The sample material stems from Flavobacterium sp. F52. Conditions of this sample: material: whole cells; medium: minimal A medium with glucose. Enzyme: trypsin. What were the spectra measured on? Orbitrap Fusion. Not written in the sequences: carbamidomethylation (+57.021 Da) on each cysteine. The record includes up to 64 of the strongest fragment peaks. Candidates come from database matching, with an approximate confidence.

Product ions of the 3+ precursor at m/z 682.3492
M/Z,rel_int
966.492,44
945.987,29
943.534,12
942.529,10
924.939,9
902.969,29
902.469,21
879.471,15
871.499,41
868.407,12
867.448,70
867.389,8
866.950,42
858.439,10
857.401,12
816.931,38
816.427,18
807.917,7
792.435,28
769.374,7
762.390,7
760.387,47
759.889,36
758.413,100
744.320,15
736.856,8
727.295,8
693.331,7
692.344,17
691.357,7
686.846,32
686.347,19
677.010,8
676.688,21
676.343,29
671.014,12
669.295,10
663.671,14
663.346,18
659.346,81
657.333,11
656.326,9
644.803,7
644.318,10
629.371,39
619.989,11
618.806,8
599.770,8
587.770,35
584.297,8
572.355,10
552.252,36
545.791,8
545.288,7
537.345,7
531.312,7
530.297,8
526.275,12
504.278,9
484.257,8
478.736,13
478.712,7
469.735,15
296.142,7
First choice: IANDNESLVM(+15.99)ALVENIQR
Confidence: secure
Close rivals: none in contention
PTMs: oxidation on M10
Chemical formula: C85H145N25O31S
Theoretical neutral mass: 2044.0259 Da
Precursor mass error: -0.1 ppm
Explained intensity: 31%
Bonds covered: 10 of 17
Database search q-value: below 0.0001
Neutral mass: 2044.026 Da
Residues the ladder does not order: A2-D4, N5-S7, N15-R18
Annotated peaks: 530.30 is y4, 659.35 is y5 +E, 758.41 is y6 +V, 871.50 is y7 +L, 942.53 is y8 +A, 545.29 is y9(2+) +M(+15.99), 816.43 is y14(2+), 966.49 is y17(2+) +AND, 744.32 is b7, 857.40 is b8 +L, 807.92 is y14-NH3(2+), 727.30 is b7-NH3, 676.34 is parent-H2O(3+), 545.79 is y9(2+) M+1